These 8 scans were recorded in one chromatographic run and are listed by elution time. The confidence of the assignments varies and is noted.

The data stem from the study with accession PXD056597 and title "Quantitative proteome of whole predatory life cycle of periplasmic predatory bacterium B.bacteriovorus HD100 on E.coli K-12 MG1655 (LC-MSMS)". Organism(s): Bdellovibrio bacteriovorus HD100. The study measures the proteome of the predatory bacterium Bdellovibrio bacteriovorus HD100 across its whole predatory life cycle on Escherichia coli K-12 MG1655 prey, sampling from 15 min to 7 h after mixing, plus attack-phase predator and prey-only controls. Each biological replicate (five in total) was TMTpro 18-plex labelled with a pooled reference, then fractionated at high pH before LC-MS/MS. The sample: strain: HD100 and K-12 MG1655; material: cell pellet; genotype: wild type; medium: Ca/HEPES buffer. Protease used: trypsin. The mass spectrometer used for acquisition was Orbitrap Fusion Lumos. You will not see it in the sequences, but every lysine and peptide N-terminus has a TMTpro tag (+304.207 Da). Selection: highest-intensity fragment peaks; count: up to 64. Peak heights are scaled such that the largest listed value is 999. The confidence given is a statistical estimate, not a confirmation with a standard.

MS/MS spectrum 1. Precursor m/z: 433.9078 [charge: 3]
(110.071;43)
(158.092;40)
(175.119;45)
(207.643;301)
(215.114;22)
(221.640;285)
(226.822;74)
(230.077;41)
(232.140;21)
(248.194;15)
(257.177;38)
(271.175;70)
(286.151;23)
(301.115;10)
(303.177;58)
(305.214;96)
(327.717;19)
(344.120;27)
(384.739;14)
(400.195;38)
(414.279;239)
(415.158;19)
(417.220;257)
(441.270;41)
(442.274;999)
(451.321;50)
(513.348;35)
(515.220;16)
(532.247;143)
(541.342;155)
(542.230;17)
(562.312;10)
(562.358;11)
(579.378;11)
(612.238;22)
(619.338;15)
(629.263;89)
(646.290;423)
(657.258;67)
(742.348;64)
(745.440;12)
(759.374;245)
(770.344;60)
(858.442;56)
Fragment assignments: 110.071: imm H | 158.092: y1-NH3 | 175.119: y1 | 215.114: y2-NH3 | 221.640: b1²⁺ | 230.077: internal ND | 232.140: y2 | 271.175: b2²⁺ | 286.151: y3-NH3 | 301.115: internal DNA | 303.177: y3 | 305.214: cleaved tag | 327.717: b3²⁺ | 344.120: internal NDN | 384.739: b4²⁺ | 400.195: y4-NH3 | 414.279: a1 | 415.158: internal NDNA | 417.220: y4 | 442.274: b1 | 513.348: a2 | 515.220: y5-NH3 | 532.247: y5 | 541.342: b2 | 629.263: y6-NH3 | 646.290: y6 | 742.348: y7-NH3 | 759.374: y7 | 858.442: y8
Putative peptide: HVLNDNAGR
Match confidence: 99%
Precursor mass error: -0.0 ppm
Intensity explained: 83%

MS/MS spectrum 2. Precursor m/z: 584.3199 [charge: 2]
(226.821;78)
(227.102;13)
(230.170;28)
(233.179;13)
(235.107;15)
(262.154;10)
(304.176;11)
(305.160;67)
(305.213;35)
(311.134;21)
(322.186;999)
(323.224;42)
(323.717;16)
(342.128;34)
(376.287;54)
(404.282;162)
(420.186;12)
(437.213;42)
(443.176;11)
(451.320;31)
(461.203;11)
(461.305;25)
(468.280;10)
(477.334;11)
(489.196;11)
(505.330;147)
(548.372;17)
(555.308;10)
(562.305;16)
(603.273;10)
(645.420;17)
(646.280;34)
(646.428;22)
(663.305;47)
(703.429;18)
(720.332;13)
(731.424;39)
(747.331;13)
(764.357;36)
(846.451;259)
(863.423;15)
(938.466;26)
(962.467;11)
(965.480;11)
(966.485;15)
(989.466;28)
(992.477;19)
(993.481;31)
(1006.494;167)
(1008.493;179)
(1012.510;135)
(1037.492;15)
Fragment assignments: 227.102: internal PE | 304.176: y2-H2O | 305.160: y2-NH3 | 305.213: cleaved tag | 322.186: y2 | 342.128: internal PED | 376.287: a1 | 404.282: b1 | 420.186: y3-NH3 | 437.213: y3 | 443.176: internal TPED | 477.334: a2 | 489.196: internal PEDF | 505.330: b2 | 646.280: y5-NH3 | 663.305: y5 | 703.429: a4 | 731.424: b4 | 747.331: y6-NH3 | 764.357: y6 | 846.451: b5
Putative peptide: VTPEDFR
Match confidence: 80%
Other contenders: none of these [20%]

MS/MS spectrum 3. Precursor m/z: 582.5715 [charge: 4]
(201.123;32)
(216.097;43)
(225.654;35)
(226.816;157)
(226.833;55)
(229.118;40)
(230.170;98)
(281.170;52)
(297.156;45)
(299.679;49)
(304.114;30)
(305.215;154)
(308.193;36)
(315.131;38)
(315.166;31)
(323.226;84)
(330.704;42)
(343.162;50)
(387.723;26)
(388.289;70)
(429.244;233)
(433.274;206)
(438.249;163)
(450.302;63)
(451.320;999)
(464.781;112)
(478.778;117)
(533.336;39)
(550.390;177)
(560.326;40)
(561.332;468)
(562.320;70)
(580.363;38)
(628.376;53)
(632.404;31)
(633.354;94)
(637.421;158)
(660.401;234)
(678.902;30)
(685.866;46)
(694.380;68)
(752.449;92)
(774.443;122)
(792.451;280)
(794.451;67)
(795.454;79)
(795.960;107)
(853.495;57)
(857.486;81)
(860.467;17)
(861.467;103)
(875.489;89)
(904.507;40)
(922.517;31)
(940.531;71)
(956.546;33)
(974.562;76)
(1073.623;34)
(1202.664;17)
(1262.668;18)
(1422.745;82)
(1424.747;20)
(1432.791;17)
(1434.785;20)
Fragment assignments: 201.123: internal TV | 216.097: internal NT | 229.118: internal VE | 297.156: internal VNT-H2O | 304.114: internal STD | 305.215: cleaved tag | 315.131: internal ENA | 315.166: internal VNT | 343.162: internal VEN | 433.274: b1 | 451.320: y1 | 533.336: a2 | 550.390: y2 | 561.332: b2 | 632.404: a3 | 637.421: y3 | 660.401: b3 | 752.449: y4 | 774.443: b4 | 853.495: y5 | 857.486: b5-H2O | 875.489: b5 | 922.517: y6-H2O | 940.531: y6 | 956.546: b6-H2O | 974.562: b6 | 1073.623: b7 | 1202.664: b8 | 1434.785: y11-H2O
Putative peptide: QQVNTVVENASTDSVK
Match confidence: 99%
Precursor mass error: -2.4 ppm
Intensity explained: 57%

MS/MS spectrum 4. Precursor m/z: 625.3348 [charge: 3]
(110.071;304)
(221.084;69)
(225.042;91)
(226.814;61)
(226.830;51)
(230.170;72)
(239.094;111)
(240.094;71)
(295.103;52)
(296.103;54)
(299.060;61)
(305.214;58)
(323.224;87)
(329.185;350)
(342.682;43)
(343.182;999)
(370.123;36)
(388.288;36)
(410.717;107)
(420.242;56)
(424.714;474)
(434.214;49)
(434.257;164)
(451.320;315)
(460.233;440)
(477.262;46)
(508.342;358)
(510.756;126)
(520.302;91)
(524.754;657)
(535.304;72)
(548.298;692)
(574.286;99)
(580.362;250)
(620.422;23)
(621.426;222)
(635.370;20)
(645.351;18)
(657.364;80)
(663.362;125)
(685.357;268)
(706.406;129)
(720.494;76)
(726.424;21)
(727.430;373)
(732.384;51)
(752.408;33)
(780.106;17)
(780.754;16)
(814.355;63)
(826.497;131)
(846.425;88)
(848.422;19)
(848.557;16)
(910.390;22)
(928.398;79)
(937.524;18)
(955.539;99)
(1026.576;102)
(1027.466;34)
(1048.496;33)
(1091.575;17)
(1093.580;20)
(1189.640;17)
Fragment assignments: 110.071: imm H | 305.214: cleaved tag | 343.182: b4²⁺ | 420.242: b1 | 424.714: b5²⁺ | 451.320: y1 | 460.233: b6²⁺ | 477.262: b2 | 520.302: a3 | 524.754: b7²⁺ | 548.298: b3 | 574.286: b8²⁺ | 580.362: y2 | 657.364: a4 | 685.357: b4 | 727.430: y3 | 826.497: y4 | 848.422: b5 | 937.524: y5-H2O | 955.539: y5 | 1026.576: y6 | 1048.496: b7 | 1189.640: y7
Putative peptide: DGAHYAEVFEK
Match confidence: 99%
Precursor mass error: -2.2 ppm
Intensity explained: 64%

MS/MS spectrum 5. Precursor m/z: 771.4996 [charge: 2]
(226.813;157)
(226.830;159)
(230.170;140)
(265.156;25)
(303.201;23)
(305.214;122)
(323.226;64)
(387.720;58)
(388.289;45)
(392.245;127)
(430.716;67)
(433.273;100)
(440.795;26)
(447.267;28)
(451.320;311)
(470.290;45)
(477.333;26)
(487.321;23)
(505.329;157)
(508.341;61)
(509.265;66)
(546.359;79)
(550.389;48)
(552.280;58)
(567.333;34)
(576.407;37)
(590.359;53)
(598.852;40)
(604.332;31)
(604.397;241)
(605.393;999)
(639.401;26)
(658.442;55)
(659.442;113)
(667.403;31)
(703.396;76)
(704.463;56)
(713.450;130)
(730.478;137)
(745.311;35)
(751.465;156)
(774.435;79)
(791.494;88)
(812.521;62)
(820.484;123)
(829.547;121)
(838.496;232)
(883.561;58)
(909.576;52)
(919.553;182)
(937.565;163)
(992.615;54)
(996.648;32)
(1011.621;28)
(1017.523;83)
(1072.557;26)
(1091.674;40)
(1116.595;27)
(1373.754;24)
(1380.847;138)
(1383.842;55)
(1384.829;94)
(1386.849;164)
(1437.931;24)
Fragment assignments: 305.214: cleaved tag | 433.273: b1 | 451.320: y1 | 546.359: b2 | 550.389: y2 | 659.442: b3 | 713.450: y3 | 730.478: b4 | 812.521: y4 | 829.547: b5 | 883.561: y5 | 992.615: b6 | 996.648: y6 | 1091.674: b7
Putative peptide: QILAVYVK
Match confidence: 99%
Precursor mass error: +0.6 ppm
Intensity explained: 23%
Likely co-fragmented peptide: SLVFSVPGK (2+), giving 505.329: b2 | 508.341: y2 | 604.397: b3 | 605.393: y3 | 704.463: y4 | 751.465: b4 | 791.494: y5 | 838.496: b5 | 937.565: b6

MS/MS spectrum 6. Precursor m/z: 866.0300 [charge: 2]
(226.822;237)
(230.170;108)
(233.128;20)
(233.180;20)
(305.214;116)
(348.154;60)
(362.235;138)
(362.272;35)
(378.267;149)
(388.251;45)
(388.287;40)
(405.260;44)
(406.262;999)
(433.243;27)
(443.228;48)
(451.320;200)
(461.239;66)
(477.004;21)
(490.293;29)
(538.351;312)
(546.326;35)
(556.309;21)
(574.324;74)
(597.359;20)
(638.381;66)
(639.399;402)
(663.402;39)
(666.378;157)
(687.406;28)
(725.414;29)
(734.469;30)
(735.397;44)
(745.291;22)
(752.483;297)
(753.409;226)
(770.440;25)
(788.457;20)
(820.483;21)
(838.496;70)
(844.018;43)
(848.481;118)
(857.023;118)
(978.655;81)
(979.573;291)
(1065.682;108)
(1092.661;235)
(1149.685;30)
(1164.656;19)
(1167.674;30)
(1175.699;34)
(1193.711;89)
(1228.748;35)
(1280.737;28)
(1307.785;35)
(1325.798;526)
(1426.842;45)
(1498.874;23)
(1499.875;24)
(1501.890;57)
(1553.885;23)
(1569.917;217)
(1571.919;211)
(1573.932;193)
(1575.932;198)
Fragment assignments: 305.214: cleaved tag | 348.154: internal PYS | 378.267: a1 | 406.262: b1 | 451.320: y1 | 461.239: internal PYSI | 538.351: y2 | 574.324: internal PYSIL | 638.381: a3 | 639.399: y3 | 663.402: y9²⁺ | 666.378: b3 | 687.406: internal PYSILL | 725.414: a4 | 734.469: y4-H2O | 735.397: b4-H2O | 752.483: y4 | 753.409: b4 | 848.481: b5-H2O | 857.023: p-H2O²⁺ | 978.655: y6 | 979.573: b6 | 1065.682: y7 | 1092.661: b7 | 1175.699: b8-H2O | 1193.711: b8 | 1228.748: y8 | 1280.737: b9 | 1307.785: y9-H2O | 1325.798: y9
Putative peptide: TPYSILLTSK
Match confidence: 99%
Precursor mass error: -1.2 ppm
Intensity explained: 70%

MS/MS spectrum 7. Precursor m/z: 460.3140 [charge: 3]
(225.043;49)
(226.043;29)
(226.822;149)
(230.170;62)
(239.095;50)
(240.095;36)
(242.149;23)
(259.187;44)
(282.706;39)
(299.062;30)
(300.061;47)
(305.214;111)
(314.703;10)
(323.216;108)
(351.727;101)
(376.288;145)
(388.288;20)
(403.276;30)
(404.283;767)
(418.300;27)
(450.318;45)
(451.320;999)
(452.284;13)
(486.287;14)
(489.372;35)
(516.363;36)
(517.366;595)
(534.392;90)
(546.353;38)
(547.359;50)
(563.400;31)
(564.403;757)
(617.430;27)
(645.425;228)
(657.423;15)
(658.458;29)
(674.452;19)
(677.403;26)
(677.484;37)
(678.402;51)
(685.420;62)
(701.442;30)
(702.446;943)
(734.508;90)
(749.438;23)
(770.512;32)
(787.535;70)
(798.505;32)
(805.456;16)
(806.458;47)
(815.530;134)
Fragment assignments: 242.149: internal LQ | 282.706: y2²⁺ | 305.214: cleaved tag | 376.288: a1 | 404.283: b1 | 451.320: y1 | 489.372: a2 | 517.366: b2 | 564.403: y2 | 617.430: a3 | 645.425: b3 | 674.452: a4 | 677.484: y3 | 685.420: b4-NH3 | 702.446: b4 | 734.508: y4 | 787.535: a5 | 798.505: b5-NH3 | 815.530: b5
Putative peptide: VLQGLLK
Match confidence: 99%
Precursor mass error: -0.2 ppm
Intensity explained: 79%

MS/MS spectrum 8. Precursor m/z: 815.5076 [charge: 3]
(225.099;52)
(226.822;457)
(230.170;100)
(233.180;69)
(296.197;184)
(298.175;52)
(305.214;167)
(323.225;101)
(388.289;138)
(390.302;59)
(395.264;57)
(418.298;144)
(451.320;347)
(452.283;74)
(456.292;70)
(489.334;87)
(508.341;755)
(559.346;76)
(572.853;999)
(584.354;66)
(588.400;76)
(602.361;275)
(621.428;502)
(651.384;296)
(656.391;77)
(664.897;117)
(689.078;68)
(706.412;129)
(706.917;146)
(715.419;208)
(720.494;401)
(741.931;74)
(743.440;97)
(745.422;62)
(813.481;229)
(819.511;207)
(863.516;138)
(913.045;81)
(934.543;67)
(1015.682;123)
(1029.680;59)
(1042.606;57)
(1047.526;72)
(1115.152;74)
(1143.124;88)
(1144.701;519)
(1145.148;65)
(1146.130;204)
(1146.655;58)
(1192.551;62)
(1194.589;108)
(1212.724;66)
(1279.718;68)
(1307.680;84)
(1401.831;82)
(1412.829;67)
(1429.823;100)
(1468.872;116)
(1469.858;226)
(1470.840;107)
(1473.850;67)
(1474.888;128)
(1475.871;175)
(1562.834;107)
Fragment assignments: 296.197: internal PVV | 298.175: internal TPV | 305.214: cleaved tag | 395.264: internal PVVV | 451.320: y1 | 508.341: y2 | 572.853: b8²⁺ | 621.428: y3 | 664.897: b10²⁺ | 706.412: b11-H2O²⁺ | 706.917: b11-H2O²⁺ isotope | 715.419: b11²⁺ | 720.494: y4 | 813.481: b13²⁺ | 1015.682: y7 | 1029.680: b7 | 1144.701: b8 | 1401.831: a11 | 1429.823: b11
Putative peptide: RLSLVGVDPSTPVVVLGK
Match confidence: 99%
Precursor mass error: -0.6 ppm
Intensity explained: 51%